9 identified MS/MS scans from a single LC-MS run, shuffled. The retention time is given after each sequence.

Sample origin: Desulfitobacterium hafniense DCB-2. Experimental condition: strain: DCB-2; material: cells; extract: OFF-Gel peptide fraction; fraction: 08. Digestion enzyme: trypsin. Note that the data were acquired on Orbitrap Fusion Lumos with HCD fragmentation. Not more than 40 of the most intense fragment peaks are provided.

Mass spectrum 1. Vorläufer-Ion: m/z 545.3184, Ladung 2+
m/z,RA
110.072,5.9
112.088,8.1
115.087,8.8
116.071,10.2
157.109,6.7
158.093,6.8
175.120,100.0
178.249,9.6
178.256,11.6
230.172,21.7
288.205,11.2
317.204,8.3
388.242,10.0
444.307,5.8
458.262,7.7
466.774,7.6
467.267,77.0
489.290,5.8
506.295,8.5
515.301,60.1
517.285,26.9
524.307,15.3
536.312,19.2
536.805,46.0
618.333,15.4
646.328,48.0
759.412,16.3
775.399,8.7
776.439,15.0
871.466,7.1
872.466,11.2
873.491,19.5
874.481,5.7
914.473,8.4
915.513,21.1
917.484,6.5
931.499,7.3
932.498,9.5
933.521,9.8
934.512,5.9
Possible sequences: {"[TMT6plex]-SAEELRR": "98%"}
Peaks accounted for:
  175.12 y1
  444.31 y3
  317.20 b1
  388.24 b2
  517.29 b3
  646.33 b4
  759.41 b5
  915.51 b6
  458.26 b6++
  157.11 y1-H2O
  158.09 y1-NH3
  489.29 a3
  618.33 a4
  536.31 precursor-H2O++
  536.81 precursor-NH3++
  112.09 imm. R-NH3
  230.17 intact tag
Retention time: 43.1 min

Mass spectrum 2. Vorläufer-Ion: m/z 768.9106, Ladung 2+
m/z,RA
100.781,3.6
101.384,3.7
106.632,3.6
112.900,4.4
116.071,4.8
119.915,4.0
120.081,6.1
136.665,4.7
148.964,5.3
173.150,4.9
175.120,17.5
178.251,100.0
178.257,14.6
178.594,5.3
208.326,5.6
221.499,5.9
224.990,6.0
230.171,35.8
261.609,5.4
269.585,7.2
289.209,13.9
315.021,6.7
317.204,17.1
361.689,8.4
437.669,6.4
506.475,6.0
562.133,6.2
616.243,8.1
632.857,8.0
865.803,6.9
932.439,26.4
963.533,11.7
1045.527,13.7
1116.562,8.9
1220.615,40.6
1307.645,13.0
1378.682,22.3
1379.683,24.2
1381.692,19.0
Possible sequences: {"[TMT6plex]-SPC[Carbamidomethyl]TQEIAVFR": "99%"}
Peaks accounted for:
  175.12 y1
  963.53 y8
  1220.62 y10
  317.20 b1
  932.44 b6
  1045.53 b7
  1116.56 b8
  289.21 a1
  616.24 int(PC[Carbamidomethyl]TQE)
  120.08 imm. F
  230.17 intact tag
Retention time: 82.1 min

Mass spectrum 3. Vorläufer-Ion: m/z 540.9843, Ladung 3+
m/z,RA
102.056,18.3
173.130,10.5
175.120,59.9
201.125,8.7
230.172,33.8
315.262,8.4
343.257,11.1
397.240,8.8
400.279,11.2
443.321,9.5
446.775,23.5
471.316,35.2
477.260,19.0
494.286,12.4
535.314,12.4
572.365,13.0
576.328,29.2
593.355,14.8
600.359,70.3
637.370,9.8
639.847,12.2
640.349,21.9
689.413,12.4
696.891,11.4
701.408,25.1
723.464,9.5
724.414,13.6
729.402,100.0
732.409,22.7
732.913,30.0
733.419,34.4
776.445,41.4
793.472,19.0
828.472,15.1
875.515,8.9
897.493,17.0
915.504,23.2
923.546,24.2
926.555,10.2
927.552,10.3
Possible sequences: {"[TMT6plex]-LGAEEVSIVYRR": "99%"}
Peaks accounted for:
  175.12 y1
  494.29 y3
  593.36 y4
  793.47 y6
  397.24 y6++
  446.78 y7++
  639.85 y11++
  343.26 b1
  400.28 b2
  471.32 b3
  600.36 b4
  729.40 b5
  828.47 b6
  915.50 b7
  477.26 y3-NH3
  576.33 y4-NH3
  689.41 y5-NH3
  776.45 y6-NH3
  875.52 y7-NH3
  897.49 b7-H2O
  315.26 a1
  443.32 a3
  572.37 a4
  701.41 a5
  173.13 int(SI-CO)
  201.13 int(SI)
  102.06 imm. E
  230.17 intact tag
Retention time: 80.5 min

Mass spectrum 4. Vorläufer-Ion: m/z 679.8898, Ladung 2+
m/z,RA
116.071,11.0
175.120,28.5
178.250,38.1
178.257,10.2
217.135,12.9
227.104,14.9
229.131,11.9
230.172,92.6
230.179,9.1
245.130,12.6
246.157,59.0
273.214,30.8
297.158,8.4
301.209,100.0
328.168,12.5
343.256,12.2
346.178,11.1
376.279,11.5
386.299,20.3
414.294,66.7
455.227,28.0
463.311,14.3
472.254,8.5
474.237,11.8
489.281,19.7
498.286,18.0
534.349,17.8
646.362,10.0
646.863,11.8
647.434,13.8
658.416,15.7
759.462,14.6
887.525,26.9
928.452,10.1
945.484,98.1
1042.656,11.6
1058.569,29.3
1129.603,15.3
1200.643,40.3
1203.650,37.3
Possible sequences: {"[TMT6plex]-ALPFTQPEAR": "99%"}
Peaks accounted for:
  175.12 y1
  246.16 y2
  472.25 y4
  945.48 y8
  1058.57 y9
  301.21 b1
  414.29 b2
  658.42 b4
  759.46 b5
  887.53 b6
  229.13 y2-NH3
  455.23 y4-NH3
  928.45 y8-NH3
  273.21 a1
  386.30 a2
  217.14 int(PF-CO)
  227.10 int(PE)
  245.13 int(PF)
  328.17 int(PFT-H2O)
  346.18 int(PFT)
  474.24 int(PFTQ)
  230.17 intact tag
Retention time: 83.0 min

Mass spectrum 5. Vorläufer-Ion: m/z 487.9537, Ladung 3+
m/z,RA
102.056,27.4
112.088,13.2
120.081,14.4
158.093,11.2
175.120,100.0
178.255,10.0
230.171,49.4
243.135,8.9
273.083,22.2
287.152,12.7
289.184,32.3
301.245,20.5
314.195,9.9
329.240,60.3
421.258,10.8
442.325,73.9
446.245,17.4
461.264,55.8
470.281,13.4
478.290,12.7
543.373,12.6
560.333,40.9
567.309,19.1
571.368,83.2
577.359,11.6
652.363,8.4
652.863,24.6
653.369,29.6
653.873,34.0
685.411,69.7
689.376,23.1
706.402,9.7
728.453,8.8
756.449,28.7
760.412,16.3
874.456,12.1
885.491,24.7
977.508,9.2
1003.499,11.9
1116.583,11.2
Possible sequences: {"[TMT6plex]-VLENAEVFRR": "99%"}
Peaks accounted for:
  175.12 y1
  478.29 y3
  577.36 y4
  289.18 y4++
  706.40 y5
  446.25 y7++
  567.31 y9++
  329.24 b1
  442.33 b2
  571.37 b3
  685.41 b4
  756.45 b5
  885.49 b6
  158.09 y1-NH3
  314.20 y2-NH3
  461.26 y3-NH3
  560.33 y4-NH3
  689.38 y5-NH3
  760.41 y6-NH3
  874.46 y7-NH3
  1003.50 y8-NH3
  1116.58 y9-NH3
  301.25 a1
  543.37 a3
  728.45 a5
  243.14 int(LE)
  102.06 imm. E
  112.09 imm. R-NH3
  120.08 imm. F
  230.17 intact tag
Retention time: 76.9 min

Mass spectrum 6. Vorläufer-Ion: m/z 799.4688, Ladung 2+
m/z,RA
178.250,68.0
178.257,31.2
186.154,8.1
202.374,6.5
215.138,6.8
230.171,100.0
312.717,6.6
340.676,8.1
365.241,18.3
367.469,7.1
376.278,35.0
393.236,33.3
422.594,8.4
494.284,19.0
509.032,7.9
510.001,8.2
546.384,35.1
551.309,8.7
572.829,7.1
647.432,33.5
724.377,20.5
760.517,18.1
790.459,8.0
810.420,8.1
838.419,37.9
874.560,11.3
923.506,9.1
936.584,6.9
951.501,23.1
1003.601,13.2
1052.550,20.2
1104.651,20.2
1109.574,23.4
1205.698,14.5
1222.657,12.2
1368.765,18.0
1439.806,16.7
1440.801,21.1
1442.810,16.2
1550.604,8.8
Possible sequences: {"[TMT6plex]-YTTENLTGLK[TMT6plex]": "99%"}
Peaks accounted for:
  376.28 y1
  546.38 y3
  647.43 y4
  760.52 y5
  874.56 y6
  1003.60 y7
  1104.65 y8
  1205.70 y9
  393.24 b1
  494.28 b2
  724.38 b4
  838.42 b5
  951.50 b6
  1052.55 b7
  1109.57 b8
  1222.66 b9
  365.24 a1
  810.42 a5
  923.51 a6
  790.46 precursor-H2O++
  230.17 intact tag
Retention time: 83.6 min

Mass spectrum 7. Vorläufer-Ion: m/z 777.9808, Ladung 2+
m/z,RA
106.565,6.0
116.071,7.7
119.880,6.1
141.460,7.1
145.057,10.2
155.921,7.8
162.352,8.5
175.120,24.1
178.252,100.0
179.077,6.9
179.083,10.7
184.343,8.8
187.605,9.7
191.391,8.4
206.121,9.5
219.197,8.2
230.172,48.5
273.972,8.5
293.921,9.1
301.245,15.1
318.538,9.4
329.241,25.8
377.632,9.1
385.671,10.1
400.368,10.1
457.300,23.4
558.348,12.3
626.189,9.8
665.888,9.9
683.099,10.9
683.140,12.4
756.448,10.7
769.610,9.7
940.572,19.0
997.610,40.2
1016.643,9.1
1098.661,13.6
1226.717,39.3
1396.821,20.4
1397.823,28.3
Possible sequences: {"[TMT6plex]-VQTPTLALVVER": "99%"}
Peaks accounted for:
  175.12 y1
  997.61 y9
  1098.66 y10
  1226.72 y11
  329.24 b1
  457.30 b2
  558.35 b3
  756.45 b5
  940.57 b7
  301.25 a1
  230.17 intact tag
Retention time: 98.1 min

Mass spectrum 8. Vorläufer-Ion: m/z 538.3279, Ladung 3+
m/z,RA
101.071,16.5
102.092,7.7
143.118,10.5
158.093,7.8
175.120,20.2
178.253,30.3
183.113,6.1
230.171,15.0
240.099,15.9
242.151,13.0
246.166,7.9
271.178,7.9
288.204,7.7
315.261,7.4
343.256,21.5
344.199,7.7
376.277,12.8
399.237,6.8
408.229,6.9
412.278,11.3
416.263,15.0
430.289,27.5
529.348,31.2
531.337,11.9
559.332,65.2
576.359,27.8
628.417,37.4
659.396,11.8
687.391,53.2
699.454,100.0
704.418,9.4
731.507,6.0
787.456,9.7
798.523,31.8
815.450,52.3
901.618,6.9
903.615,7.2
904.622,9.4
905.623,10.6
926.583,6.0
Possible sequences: {"[TMT6plex]-LSEQQVAVIQLR": "99%"}
Peaks accounted for:
  175.12 y1
  288.20 y2
  416.26 y3
  529.35 y4
  628.42 y5
  699.45 y6
  798.52 y7
  926.58 y8
  343.26 b1
  430.29 b2
  559.33 b3
  687.39 b4
  815.45 b5
  158.09 y1-NH3
  271.18 y2-NH3
  399.24 y3-NH3
  412.28 b2-H2O
  315.26 a1
  531.34 a3
  659.40 a4
  787.46 a5
  242.15 int(IQ)
  101.07 imm. Q
  230.17 intact tag
Retention time: 91.6 min

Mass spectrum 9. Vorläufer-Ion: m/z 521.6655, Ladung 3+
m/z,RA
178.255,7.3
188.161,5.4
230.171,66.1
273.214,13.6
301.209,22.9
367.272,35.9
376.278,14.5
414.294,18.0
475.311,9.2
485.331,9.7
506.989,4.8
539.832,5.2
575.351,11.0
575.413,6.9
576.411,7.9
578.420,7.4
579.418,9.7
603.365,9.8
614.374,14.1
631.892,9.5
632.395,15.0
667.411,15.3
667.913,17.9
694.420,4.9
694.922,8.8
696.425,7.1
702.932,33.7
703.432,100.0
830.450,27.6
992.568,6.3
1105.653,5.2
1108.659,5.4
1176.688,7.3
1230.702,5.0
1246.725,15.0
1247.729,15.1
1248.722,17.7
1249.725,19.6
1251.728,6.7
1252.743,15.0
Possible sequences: {"[TMT6plex]-ALAETDK[TMT6plex]K[TMT6plex]": "99%"}
Peaks accounted for:
  376.28 y1
  367.27 y2++
  475.31 y4++
  539.83 y5++
  575.35 y6++
  631.89 y7++
  301.21 b1
  414.29 b2
  485.33 b3
  614.37 b4
  830.45 b6
  273.21 a1
  230.17 intact tag
Retention time: 62.0 min